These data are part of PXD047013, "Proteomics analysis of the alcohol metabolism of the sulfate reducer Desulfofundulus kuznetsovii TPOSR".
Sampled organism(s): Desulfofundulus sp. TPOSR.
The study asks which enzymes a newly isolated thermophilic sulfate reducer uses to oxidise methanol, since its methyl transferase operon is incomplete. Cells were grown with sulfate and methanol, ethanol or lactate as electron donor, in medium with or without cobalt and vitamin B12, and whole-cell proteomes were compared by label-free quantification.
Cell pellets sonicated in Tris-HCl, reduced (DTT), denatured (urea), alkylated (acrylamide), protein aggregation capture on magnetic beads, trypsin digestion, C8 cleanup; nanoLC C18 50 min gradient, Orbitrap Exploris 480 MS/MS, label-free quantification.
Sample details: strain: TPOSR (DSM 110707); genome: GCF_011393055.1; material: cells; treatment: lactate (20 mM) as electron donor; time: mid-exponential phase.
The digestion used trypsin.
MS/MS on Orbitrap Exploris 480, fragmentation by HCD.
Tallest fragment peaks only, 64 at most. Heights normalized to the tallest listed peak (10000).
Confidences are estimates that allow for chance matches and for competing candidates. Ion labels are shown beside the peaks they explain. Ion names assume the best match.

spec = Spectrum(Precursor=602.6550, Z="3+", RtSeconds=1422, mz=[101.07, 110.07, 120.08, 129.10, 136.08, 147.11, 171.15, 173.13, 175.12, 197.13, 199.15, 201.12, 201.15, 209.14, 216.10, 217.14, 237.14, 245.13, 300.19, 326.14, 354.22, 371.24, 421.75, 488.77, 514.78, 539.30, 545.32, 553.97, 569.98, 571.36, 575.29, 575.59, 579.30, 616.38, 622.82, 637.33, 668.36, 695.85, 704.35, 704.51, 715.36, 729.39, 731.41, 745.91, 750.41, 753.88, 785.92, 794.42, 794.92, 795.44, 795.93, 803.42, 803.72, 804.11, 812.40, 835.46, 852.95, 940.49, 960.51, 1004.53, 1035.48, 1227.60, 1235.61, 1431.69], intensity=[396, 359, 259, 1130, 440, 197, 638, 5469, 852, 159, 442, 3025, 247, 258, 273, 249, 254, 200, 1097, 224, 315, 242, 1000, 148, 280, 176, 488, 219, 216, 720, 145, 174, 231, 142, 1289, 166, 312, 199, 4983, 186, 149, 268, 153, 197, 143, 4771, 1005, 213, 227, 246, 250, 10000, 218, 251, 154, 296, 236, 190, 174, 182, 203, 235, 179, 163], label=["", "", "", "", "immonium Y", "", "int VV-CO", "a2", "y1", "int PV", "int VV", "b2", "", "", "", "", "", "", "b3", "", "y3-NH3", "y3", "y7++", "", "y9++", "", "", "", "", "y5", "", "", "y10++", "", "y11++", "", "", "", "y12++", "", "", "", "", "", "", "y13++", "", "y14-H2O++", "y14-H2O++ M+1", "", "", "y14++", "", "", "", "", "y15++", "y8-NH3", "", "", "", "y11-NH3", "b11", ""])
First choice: TVVVYSEADRDSLPVR
Est. probability: 99%
Could also be: none
Modified residues: none | Monoisotopic mass: 1804.9319 Da | Matched intensity: 78% | Cleavages seen: 11 of 15 | From protein: Biotin carboxylase (SAMN02745219_01776, A0A1M6GLE0) | Position in protein: 28-43 | Observed mass: 1804.943 Da